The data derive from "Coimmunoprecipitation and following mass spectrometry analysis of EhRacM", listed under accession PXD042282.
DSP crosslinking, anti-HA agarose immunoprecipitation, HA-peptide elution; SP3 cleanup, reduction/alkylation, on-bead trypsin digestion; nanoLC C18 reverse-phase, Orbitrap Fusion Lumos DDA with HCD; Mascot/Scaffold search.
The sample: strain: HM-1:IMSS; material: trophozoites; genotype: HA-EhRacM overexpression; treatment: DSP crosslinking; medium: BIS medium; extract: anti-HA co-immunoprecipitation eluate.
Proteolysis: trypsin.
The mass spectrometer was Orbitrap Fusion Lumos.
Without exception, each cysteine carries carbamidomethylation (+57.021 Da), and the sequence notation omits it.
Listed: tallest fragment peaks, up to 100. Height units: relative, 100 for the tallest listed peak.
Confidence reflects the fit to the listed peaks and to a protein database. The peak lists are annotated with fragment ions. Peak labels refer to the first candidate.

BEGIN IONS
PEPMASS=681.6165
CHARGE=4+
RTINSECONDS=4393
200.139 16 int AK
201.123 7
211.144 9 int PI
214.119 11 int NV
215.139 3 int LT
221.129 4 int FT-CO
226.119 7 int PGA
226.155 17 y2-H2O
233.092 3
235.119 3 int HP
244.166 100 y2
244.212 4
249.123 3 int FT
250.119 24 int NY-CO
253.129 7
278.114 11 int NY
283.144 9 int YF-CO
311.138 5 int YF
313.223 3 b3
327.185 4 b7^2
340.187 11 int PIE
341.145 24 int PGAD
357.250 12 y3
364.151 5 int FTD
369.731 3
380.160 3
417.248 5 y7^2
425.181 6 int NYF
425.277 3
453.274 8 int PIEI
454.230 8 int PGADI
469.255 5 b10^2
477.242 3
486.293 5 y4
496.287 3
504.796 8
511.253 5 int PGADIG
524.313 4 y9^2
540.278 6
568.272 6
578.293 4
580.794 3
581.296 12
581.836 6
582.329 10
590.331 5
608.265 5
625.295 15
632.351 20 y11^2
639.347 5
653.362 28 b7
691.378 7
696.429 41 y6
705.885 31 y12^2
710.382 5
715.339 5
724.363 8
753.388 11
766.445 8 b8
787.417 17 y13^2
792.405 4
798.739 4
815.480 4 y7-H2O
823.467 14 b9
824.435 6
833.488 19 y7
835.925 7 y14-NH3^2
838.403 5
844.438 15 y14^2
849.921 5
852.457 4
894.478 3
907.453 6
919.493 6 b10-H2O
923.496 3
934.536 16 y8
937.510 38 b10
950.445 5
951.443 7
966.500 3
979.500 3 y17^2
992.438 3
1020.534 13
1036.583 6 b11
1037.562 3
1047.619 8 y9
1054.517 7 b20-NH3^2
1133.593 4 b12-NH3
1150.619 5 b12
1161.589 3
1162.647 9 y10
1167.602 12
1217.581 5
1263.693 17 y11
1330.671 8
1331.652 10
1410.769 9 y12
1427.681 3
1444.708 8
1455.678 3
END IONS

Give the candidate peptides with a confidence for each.
IAKPGADIGNVNYFTDLTHPIEIPK - 99%

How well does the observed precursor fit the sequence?
Expected m/z 681.6155; deviation +1.4 ppm.

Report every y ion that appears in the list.
y2, y3, y4, y6, y7, y8, y9, y10, y11, y12, y13, y14 and y17.

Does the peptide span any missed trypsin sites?
No site was missed.

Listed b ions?
b3, b7, b8, b9, b10, b11 and b12.